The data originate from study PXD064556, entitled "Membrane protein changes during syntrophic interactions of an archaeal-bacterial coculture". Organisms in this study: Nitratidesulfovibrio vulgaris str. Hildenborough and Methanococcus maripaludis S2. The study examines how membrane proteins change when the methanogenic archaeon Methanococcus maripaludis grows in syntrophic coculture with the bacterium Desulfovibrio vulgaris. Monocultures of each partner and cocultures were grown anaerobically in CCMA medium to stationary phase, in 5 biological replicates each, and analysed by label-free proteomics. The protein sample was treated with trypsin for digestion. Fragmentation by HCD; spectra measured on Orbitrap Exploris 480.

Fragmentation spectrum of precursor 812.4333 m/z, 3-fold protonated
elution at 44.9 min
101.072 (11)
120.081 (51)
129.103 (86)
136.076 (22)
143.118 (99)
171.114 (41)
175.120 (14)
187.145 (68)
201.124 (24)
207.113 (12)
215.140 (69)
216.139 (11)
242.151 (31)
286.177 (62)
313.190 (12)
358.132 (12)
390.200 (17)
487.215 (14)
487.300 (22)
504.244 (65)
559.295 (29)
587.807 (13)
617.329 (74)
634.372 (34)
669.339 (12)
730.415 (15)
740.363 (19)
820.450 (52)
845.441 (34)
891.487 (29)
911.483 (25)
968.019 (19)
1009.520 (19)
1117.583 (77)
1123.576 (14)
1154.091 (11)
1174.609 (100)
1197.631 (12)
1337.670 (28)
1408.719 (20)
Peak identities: 175.120 = y1 +R; 911.483 = y16++; 968.019 = y17++ +L; 1154.091 = y20++ +DAW; 1123.576 = b10-H2O; 1337.670 = b12-H2O; 669.339 = b12-H2O++
First choice: KDAWLADLDLDVLRELHDAAR
Probability correct: 60%
Likely co-fragmented peptide: TLAYGPEAWFGAALR (2+, m/z 811.92): 215.140 = b2; 286.177 = b3; 487.300 = y5; 634.372 = y6; 820.450 = y7; 891.487 = y8; 1117.583 = y10